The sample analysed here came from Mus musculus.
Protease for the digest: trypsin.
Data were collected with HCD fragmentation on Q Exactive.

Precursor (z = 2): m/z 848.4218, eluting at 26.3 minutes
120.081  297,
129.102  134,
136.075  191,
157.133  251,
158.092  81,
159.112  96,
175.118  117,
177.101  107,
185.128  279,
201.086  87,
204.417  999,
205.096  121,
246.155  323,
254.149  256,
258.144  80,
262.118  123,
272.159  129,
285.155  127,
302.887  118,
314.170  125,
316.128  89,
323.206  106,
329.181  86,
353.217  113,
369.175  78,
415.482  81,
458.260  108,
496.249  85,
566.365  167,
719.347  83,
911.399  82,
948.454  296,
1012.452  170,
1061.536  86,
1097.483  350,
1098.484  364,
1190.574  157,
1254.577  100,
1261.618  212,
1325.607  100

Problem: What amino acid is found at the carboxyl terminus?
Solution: Arginine, R.

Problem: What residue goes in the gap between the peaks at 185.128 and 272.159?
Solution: Between the peaks lies a gap of 87.031, matching serine (S), for which the residue mass is 87.032.

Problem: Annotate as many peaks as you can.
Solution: 175.12 = y1 +R; 246.16 = y2 +A; 911.40 = y7; 1012.45 = y8 +T; 1254.58 = y10 +EL; 1325.61 = y11 +A; 185.13 = b2 +AL; 272.16 = b3 +S; 158.09 = y1-17; 719.35 = y6-64; 948.45 = y8-64; 1061.54 = y9-64; 1190.57 = y10-64; 1261.62 = y11-64; 254.15 = b3-18; 353.22 = b4-18; 157.13 = a2; 258.14 = internal-SVA; 314.17 = internal-AEL; 120.08 = imm(F)

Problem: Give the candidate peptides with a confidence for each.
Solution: ALSVAELTQQM(+15.99)FDAR [very high, 99%]

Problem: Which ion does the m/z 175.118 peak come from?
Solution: The ion y1 gives the peak at m/z 175.118; it corresponds to the last residue (R), charge 1+.

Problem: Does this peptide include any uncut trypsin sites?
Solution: None.

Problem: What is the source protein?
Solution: Tubulin beta-1 chain (Tubb1, A2AQ07), residues 283 to 297.